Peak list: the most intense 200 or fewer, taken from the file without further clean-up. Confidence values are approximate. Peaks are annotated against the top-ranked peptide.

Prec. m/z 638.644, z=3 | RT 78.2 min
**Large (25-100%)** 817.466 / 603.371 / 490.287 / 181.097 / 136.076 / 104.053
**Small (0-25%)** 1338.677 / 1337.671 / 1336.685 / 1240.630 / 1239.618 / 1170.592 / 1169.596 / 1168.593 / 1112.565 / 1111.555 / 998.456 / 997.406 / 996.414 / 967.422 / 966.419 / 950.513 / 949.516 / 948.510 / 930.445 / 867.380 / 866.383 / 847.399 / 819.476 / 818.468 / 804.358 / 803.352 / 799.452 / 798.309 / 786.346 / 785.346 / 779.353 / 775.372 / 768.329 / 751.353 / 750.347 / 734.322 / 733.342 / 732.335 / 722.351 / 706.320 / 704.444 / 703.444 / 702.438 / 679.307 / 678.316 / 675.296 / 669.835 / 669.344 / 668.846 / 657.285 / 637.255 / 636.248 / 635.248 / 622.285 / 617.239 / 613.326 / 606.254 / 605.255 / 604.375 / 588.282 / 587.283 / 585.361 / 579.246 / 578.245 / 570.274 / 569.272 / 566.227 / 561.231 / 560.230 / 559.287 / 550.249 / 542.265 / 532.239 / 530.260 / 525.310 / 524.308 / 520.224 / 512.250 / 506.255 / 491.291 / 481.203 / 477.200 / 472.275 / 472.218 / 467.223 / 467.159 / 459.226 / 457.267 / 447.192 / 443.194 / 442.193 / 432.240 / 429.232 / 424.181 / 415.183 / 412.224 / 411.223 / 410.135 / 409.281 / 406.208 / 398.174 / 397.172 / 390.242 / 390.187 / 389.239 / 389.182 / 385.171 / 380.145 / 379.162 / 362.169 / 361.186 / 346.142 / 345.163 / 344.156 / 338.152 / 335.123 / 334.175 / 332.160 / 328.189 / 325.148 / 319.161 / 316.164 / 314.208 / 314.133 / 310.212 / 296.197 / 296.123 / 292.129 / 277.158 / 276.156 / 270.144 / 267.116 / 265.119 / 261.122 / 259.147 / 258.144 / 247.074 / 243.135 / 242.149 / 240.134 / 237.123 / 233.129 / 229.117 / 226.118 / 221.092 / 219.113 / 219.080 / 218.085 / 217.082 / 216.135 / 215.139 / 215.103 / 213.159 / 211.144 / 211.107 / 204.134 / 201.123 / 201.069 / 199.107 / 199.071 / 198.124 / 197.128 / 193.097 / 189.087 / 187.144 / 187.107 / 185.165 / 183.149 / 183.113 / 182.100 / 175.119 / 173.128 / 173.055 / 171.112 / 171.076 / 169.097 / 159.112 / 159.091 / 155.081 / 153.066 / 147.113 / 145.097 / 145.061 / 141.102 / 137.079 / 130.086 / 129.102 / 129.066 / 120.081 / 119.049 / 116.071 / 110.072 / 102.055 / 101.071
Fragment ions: 147.113 is y1 +K; 276.156 is y2 +E; 389.239 is y3 +L; 490.287 is y4 +T; 603.371 is y5 +I; 702.438 is y6 +V; 817.466 is y7 +D; 948.510 is y8 +M; 1111.555 is y9 +Y; 1168.593 is y10 +G; 1239.618 is y11 +A; 1336.685 is y12 +P; 668.846 is y12++; 217.082 is b2 +TD; 314.133 is b3 +P; 415.183 is b4 +T; 578.245 is b5 +Y; 675.296 is b6 +P; 803.352 is b8 +AG; 966.419 is b9 +Y; 129.102 is y1-H2O; 130.086 is y1-NH3; 258.144 is y2-H2O; 472.275 is y4-H2O; 585.361 is y5-H2O; 799.452 is y7-H2O; 199.071 is b2-H2O; 296.123 is b3-H2O; 397.172 is b4-H2O; 560.230 is b5-H2O; 657.285 is b6-H2O; 785.346 is b8-H2O; 189.087 is a2; 550.249 is a5; 101.071 is internal-AG-CO; 129.066 is internal-AG; 141.102 is internal-PA-CO; 169.097 is internal-PA; 171.112 is internal-PT-CO; 181.097 is internal-PT-H2O; 185.165 is internal-VI-CO; 187.107 is internal-DV-CO; 187.144 is internal-IT-CO; 193.097 is internal-GY-CO; 197.128 is internal-IT-H2O; 199.107 is internal-PT; 213.159 is internal-VI; 215.103 is internal-DV; 215.139 is internal-IT; 219.080 is internal-MD-CO; 221.092 is internal-GY; 226.118 is internal-PAG; 233.129 is internal-YP-CO; 237.123 is internal-TY-CO; 243.135 is internal-LE; 247.074 is internal-MD; 261.122 is internal-YP; 265.119 is internal-TY; 292.129 is internal-AGY; 296.197 is internal-VIT-H2O; 314.208 is internal-VIT; 328.189 is internal-DVI; 332.160 is internal-YPA; 346.142 is internal-MDV; 362.169 is internal-PTY; 389.182 is internal-YPAG; 410.135 is internal-YMD; 429.232 is internal-DVIT; 457.267 is internal-ITLE; 459.226 is internal-PTYP; 467.159 is internal-GYMD; 477.200 is internal-DPTY; 520.224 is internal-PAGYM; 530.260 is internal-PTYPA; 587.283 is internal-PTYPAG; 635.248 is internal-PAGYMD; 102.055 is immonium E; 104.053 is immonium M; 136.076 is immonium Y; 137.079 is immonium Y isotope; 182.100 is internal-PT-H2O isotope; 218.085 is b2 isotope; 259.147 is y2-H2O isotope; 277.158 is y2 isotope; 390.187 is internal-YPAG isotope; 390.242 is y3 isotope; 398.174 is b4-H2O isotope; 491.291 is y4 isotope; 561.231 is b5-H2O isotope; 579.246 is b5 isotope; 588.282 is internal-PTYPAG isotope; 604.375 is y5 isotope; 636.248 is internal-PAGYMD isotope; 637.255 is internal-PAGYMD 2nd isotope; 669.344 is y12++ isotope; 703.444 is y6 isotope; 704.444 is y6 2nd isotope; 786.346 is b8-H2O isotope; 804.358 is b8 isotope; 818.468 is y7 isotope; 819.476 is y7 2nd isotope; 949.516 is y8 isotope; 950.513 is y8 2nd isotope; 967.422 is b9 isotope; 1112.565 is y9 isotope; 1169.596 is y10 isotope; 1170.592 is y10 2nd isotope; 1240.630 is y11 isotope
Proposed sequence: TDPTYPAGYMDVITLEK
Confidence: very strong
Runners-up: nothing close
Elemental formula: C86H132N18O29S
Monoisotopic mass: 1912.9128 Da
Explained intensity: 75%
Source protein: Small ribosomal subunit protein eS4 (RpS4, P41042)
Organism: Drosophila melanogaster
Order taken from the database: T1-D2

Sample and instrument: Organism(s): Drosophila melanogaster. Enzyme: trypsin. Instrument: Q Exactive; fragmentation: HCD.